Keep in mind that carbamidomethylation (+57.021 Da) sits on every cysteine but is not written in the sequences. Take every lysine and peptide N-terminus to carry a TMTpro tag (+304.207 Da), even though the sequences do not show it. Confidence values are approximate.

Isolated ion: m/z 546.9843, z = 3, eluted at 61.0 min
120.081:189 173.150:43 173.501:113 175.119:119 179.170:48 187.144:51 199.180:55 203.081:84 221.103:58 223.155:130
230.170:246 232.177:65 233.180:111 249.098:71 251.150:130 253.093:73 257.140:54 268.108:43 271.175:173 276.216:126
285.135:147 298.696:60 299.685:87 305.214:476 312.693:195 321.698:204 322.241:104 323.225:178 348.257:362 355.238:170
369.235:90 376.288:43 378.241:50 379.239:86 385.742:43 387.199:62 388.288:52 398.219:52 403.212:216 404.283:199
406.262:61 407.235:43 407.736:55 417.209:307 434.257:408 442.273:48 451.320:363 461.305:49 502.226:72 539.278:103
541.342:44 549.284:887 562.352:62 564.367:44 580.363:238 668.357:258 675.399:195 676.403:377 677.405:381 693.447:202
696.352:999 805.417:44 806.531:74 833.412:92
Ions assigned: 451.320 (y1), 580.363 (y2), 693.447 (y3), 806.531 (y4), 434.257 (b1), 549.284 (b2), 696.352 (b3), 833.412 (b4), 417.209 (b4(2+)), 562.352 (y2-18), 406.262 (a1), 668.357 (a3), 805.417 (a4), 223.155 (HL-28 internal), 251.150 (HL internal), 257.140 (FH-28 internal), 285.135 (FH internal), 398.219 (FHL internal), 120.081 (imm. F), 305.214 (intact tag)
Candidates, best first:
1. EDFHLLEK [99%]
Elemental formula: C63[13C]14H121N13[15N]4O21
Share of listed intensity explained: 50%
Cleavages seen: 7 of 7
Measured neutral mass: 1637.931 Da

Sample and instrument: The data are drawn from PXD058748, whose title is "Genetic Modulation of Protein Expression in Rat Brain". Species sampled: Rattus norvegicus. Recorded for this sample: material: whole brain. The enzyme used for digestion was trypsin. The peptide ions were fragmented by HCD; the mass spectrometer was Orbitrap Fusion.